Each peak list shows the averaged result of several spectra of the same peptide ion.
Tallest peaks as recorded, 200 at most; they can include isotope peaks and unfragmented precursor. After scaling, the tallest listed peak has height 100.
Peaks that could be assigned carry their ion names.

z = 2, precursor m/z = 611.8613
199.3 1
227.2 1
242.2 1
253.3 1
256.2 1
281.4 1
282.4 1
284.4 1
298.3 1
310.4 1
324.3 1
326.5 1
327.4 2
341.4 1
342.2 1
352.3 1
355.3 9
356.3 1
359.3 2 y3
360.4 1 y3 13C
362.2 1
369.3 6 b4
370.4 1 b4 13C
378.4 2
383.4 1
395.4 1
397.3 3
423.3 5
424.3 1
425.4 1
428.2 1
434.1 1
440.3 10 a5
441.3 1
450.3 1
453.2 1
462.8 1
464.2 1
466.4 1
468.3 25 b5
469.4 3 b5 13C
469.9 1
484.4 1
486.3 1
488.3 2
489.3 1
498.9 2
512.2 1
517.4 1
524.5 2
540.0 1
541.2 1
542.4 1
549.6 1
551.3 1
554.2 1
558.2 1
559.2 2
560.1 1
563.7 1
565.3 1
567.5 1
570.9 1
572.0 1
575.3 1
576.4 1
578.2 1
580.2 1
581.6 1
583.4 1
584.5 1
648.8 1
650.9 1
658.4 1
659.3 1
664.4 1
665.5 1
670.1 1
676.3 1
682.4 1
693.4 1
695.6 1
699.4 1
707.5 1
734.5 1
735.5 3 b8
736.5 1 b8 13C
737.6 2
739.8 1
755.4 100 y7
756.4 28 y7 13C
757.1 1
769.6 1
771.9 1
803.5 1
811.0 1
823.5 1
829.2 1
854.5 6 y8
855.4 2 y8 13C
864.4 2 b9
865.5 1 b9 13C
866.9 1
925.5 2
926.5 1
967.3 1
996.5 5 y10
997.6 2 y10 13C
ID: LLAAVPVAEPSR
Probability correct: 99%
Could also be: -
PTMs: none | Share of listed intensity explained: 71% | Taxon: Escherichia coli | Order not shown by the fragments: P6-A8, P10-R12

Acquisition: The sample is from Escherichia coli. Fragmentation by CID. Fragment masses are of low resolution, good to about 0.5 m/z.